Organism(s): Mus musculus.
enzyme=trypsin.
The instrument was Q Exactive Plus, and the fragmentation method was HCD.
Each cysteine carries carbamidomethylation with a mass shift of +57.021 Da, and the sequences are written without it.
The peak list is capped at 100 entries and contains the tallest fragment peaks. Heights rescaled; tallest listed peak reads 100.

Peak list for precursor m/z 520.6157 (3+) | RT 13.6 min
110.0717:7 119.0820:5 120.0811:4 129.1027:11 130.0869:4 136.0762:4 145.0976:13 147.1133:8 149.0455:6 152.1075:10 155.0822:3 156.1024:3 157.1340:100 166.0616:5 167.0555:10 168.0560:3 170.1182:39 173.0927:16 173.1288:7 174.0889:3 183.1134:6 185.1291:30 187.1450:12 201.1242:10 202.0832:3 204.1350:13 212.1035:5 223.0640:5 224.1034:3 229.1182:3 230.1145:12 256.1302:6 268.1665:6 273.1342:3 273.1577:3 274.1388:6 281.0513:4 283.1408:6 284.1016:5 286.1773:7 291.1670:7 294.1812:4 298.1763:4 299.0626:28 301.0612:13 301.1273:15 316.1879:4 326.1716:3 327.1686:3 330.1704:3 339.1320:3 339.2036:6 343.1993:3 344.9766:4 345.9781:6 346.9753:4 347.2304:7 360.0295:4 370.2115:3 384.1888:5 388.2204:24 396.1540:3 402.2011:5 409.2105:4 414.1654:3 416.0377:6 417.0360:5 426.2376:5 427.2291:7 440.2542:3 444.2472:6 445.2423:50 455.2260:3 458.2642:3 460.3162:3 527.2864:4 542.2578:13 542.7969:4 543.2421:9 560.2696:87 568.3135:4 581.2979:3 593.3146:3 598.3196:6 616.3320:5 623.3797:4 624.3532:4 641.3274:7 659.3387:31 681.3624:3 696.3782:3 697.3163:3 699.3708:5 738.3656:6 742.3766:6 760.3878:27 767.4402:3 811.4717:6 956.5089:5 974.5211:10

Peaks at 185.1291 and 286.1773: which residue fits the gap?
The separation is 101.0482, consistent with threonine (T) at residue mass 101.0477.

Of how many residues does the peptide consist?
Number of residues: 15.

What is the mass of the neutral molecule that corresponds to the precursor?
1558.825 Da, from (m/z − 1.00728) × 3.

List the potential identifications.
AITATQK(+86.04)TVDGPSGK
Confidence: very likely, 90%

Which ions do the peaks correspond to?
129.10 y1-H2O
130.09 y1-NH3
145.10 int(TA-CO)
147.11 y1
155.08 int(GP)
157.13 a2
173.09 int(TA)
173.13 int(TV-CO)
183.11 int(TV-H2O)
185.13 b2
201.12 int(TV)
204.14 y2
212.10 int(TQ-H2O)
230.11 int(TQ)
268.17 b3-H2O
273.16 y3-H2O
274.14 y3-NH3
286.18 b3
291.17 y3
298.18 int(K(+86.04)T-H2O)
316.19 int(K(+86.04)T)
330.17 y7++
339.20 b4-H2O
343.20 int(QK(+86.04))
370.21 y4-H2O
388.22 y4
402.20 int(TATQ)
426.24 int(TQK(+86.04)-H2O)
427.23 y5-H2O
440.25 b5-H2O
444.25 int(TQK(+86.04))
445.24 y5
458.26 b5
542.26 y6-H2O
543.24 y6-NH3
560.27 y6
568.31 b6-H2O
593.31 y11-H2O++
641.33 y7-H2O
659.34 y7
742.38 y8-H2O
760.39 y8
956.51 y9-H2O
974.52 y9

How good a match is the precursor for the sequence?
m/z (calc) = 520.6140; error = +3.2 ppm.